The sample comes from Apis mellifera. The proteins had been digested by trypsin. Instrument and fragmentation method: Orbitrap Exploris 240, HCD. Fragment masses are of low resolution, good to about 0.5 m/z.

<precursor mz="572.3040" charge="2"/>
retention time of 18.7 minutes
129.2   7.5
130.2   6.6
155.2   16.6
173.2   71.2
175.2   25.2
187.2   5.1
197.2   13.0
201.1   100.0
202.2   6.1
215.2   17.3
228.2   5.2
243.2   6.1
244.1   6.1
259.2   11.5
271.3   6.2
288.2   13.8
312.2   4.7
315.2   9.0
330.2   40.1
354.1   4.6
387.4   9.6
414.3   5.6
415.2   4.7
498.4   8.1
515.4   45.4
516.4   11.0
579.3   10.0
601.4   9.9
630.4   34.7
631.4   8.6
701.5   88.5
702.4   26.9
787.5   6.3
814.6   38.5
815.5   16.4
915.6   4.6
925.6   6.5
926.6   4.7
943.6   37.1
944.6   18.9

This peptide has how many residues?
10 residues in total.

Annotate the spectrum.
a(2) 173.2 | y(1) 175.2 | b(2) 201.1 | y(2)-NH3 271.3 | y(2) 288.2 | b(3)-H2O 312.2 | b(3) 330.2 | y(3) 387.4 | y(4)-NH3 498.4 | y(4) 515.4 | y(4) isotope 516.4 | a(6) 601.4 | y(5) 630.4 | y(5) isotope 631.4 | y(6) 701.5 | y(6) isotope 702.4 | y(7) 814.6 | y(7) isotope 815.5 | y(8)-H2O 925.6 | y(8) 943.6 | y(8) isotope 944.6

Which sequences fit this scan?
AEEIADQVIR
Certainty: 99%